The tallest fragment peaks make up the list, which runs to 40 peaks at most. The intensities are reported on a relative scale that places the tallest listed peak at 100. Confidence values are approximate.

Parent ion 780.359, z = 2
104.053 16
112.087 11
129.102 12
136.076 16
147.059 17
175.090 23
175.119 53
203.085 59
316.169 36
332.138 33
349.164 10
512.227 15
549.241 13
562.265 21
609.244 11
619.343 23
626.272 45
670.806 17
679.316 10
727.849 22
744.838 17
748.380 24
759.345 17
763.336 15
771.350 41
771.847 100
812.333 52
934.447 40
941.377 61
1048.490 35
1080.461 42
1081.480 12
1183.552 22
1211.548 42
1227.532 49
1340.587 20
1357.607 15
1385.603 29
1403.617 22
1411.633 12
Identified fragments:
mz,ion
175.119,y1
349.164,y2
512.227,y3
626.272,y4
812.333,y6
941.377,y7
549.241,y8²⁺
679.316,y10²⁺
203.085,b2
316.169,b3
619.343,b5
748.380,b6
934.447,b8
1048.490,b9
1211.548,b10
1385.603,b11
332.138,y2-NH3
609.244,y4-NH3
1080.461,y8-NH3
1227.532,y9-NH3
1340.587,y10-NH3
670.806,y10-NH3²⁺
1411.633,y11-NH3
175.090,a2
1183.552,a10
1357.607,a11
771.350,p-H2O²⁺
771.847,p-NH3²⁺
104.053,immonium M
112.087,immonium R-NH3
136.076,immonium Y
Peptide call: MALFREGENYC(+71.04)R (0.90)
Chemical formula: C66H102N20O20S2
Monoisotopic mass: 1558.7021 Da
Explained intensity: 86%
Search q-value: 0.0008
Protein: Tetratricopeptide TPR_2 repeat protein (Amuc_0544, B2UP12)
Organism: Akkermansia muciniphila
Measured neutral mass: 1558.703 Da
Order not shown by the fragments: M1-A2, G7-E8

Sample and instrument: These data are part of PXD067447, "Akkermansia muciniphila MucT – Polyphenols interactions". The sample is from Akkermansia muciniphila ATCC BAA-835. Protease used: trypsin. Fragmentation: HCD; instrument: Orbitrap Exploris 480.